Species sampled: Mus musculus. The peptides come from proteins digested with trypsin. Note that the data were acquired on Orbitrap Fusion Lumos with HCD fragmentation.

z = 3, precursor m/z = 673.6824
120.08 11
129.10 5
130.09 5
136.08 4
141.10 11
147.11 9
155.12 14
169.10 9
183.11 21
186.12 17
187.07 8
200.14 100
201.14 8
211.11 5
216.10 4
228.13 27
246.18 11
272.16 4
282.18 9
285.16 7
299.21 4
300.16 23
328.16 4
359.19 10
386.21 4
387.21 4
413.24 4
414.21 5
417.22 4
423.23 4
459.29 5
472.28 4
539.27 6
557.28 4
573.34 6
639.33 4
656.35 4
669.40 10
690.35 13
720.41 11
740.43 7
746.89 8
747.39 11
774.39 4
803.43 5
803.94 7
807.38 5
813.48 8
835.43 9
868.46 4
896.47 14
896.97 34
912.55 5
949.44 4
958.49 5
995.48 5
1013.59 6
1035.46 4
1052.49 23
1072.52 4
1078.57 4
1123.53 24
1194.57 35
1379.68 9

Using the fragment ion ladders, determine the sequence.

Precursor: m/z 673.6824; charge: 3+; neutral mass: 2018.025 Da.

y series (read from the C-terminus; start 19.018, water plus a proton):
y1 147.11: +128.09 = K
y2 246.18: +99.07 = V
y4 459.29: +213.11 = possibly G + R, or N + V (order not shown)
y5 573.34: +114.05 = N
y6 720.41: +147.07 = F
y7 835.43: +115.02 = D
y8 995.48: +160.05 = C(+57.02)
y9 1052.49: +57.01 = G
y10 1123.53: +71.04 = A
y11 1194.57: +71.04 = A
y12 1379.68: +185.11 = K(+57.02)
Delta (MH+ - last y): 639.35 = a gap, not read here

b-ion ladder, read starting at the N-terminus, from a single proton (1.007):
b2 228.13: +227.12 = possibly A + R, or L/I + N, or Q + V (order not shown)
b3 285.16: +57.03 = G
b4 414.21: +129.05 = E

Across the two ladders, b 414.21 to the complement of y 1379.68: 226.15 = perhaps L/I + L/I

These singly charged ions give only part of the sequence: <gap 227.12>GE<gap 226.15>K[+57.0215]AAGC[+57.0215]DFN<gap 213.11>VK.

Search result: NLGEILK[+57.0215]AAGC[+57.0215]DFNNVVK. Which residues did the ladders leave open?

NL weighs 227.127, for the gap of 227.12.
IL weighs 226.168, for the gap of 226.15.
NV weighs 213.111, for the gap of 213.11.
Peptide mass: 2018.026 Da (calculated).

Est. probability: 0.90
Interpreted peaks: 120.08 = immonium F | 129.10 = y1-H2O | 130.09 = y1-NH3 | 147.11 = y1 | 187.07 = int. GE | 200.14 = a2 | 211.11 = b2-NH3 | 228.13 = b2 | 246.18 = y2 | 285.16 = b3 | 299.21 = int. LK[+57.0215] | 300.16 = int. LGE | 328.16 = int. NNV | 386.21 = a4 | 413.24 = b7++ | 414.21 = b4 | 459.29 = y4 | 573.34 = y5 | 690.35 = y12++ | 720.41 = y6 | 746.89 = y13++ | 747.39 = y13++ isotope | 803.43 = y14++ | 803.94 = y14++ isotope | 835.43 = y7 | 896.47 = y16++ | 995.48 = y8 | 1035.46 = y9-NH3 | 1052.49 = y9 | 1123.53 = y10 | 1194.57 = y11 | 1379.68 = y12